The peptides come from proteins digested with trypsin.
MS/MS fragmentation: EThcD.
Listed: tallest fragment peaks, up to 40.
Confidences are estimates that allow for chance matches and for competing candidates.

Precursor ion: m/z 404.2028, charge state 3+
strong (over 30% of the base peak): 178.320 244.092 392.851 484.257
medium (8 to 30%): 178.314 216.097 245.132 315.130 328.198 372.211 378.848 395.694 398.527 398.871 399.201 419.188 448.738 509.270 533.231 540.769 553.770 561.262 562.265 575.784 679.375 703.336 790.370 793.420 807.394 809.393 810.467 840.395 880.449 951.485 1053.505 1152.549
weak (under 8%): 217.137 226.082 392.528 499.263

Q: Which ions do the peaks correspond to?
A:
y8^2+	448.738
y9^2+ +A	484.257
z3 +NVR	372.211
z4 +H	509.270
z6 +GL	679.375
z7 +N	793.420
z8 +S	880.449
z9 +A	951.485
z10^2+ +E	540.769
b2 +NE	244.092
b3 +A	315.130
c4	419.188
c5 +N	533.231
c7 +GL	703.336
c8 +H	840.395
c10 +NV	1053.505
b2-H2O	226.082
a2	216.097
p-NH3^3+	398.527

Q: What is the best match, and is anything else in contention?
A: NEASNGLHNVR (prob. 0.99)

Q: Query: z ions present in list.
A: z3, z4, z6, z7, z8, z9 and z10.

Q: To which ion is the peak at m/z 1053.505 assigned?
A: m/z 1053.505 = c10; the first 10 residues (NEASNGLHNV), charge 1+.

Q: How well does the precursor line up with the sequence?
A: The calculated m/z equals 404.2023; accordingly, the error equals +1.3 ppm.

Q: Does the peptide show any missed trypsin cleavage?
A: No site was missed.